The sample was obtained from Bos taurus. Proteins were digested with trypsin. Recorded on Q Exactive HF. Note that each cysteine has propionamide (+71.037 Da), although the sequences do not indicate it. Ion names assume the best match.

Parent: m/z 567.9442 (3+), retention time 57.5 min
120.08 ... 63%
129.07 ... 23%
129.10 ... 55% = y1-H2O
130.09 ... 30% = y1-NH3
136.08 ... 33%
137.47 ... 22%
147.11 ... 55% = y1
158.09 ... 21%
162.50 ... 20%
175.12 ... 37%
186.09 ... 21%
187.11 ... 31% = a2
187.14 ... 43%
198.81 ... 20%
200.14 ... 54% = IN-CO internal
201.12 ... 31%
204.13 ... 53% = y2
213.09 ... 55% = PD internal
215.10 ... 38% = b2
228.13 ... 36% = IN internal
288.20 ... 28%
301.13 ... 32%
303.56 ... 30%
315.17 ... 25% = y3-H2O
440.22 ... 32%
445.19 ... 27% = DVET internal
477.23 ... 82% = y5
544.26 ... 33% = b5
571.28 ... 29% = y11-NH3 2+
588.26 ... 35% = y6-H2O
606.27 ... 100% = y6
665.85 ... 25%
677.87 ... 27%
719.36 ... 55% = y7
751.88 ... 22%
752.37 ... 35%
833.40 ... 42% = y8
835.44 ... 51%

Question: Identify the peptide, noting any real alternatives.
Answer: VDVETPDINIEGSEGK [99%]

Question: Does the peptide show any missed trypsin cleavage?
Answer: None were missed.

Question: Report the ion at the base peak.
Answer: m/z 606.27 is assigned as y6, that is, the last 6 residues (EGSEGK), charge 1+.

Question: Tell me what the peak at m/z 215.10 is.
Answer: At m/z 215.10 the ion is b2, which denotes the first 2 residues (VD), charge 1+.